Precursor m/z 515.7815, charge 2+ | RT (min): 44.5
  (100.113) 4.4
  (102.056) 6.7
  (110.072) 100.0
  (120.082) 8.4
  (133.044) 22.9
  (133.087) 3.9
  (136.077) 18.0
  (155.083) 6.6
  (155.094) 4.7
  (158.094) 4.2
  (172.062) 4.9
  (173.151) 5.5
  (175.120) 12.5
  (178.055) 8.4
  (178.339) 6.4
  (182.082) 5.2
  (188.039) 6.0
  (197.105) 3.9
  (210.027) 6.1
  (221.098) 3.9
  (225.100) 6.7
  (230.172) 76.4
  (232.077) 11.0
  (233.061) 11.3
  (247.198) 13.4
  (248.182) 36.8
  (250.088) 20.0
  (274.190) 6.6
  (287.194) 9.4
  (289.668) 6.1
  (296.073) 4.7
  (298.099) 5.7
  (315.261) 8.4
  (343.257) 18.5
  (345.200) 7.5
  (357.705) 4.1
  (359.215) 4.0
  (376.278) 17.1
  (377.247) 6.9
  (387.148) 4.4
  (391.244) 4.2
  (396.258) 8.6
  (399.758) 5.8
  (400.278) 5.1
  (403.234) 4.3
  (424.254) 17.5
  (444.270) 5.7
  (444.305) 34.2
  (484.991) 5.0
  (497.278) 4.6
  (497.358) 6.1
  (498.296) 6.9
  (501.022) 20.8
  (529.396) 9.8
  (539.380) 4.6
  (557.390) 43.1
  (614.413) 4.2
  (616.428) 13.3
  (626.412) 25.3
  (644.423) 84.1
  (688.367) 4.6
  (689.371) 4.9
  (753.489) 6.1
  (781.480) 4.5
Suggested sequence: [+229.1629]-LTLSHC[+57.0215]A
Conf.: 45%
Also possible: [+229.1629]-LTISHC[+57.0215]A, 45%
I/L variants: identical fragment masses.
Measured neutral mass: 1029.548 Da
Explained peaks (first sequence):
* 110.072 = immonium H
* 133.044 = immonium C(cam)
* 197.105 = int. SH-CO
* 225.100 = int. SH
* 230.172 = cleaved tag
* 232.077 = y2-H2O
* 250.088 = y2
* 298.099 = int. HC[+57.0215]
* 315.261 = a1
* 343.257 = b1
* 387.148 = y3
* 391.244 = b5++
* 444.305 = b2
* 529.396 = a3
* 539.380 = b3-H2O
* 557.390 = b3
* 616.428 = a4
* 626.412 = b4-H2O
* 644.423 = b4
* 753.489 = a5
* 781.480 = b5

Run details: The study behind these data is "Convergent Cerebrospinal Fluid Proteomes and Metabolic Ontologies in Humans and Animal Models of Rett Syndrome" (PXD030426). The study covers Homo sapiens and Rattus norvegicus. Proteins were subjected to digestion with trypsin. Fragmentation: HCD; instrument: Orbitrap Fusion Lumos.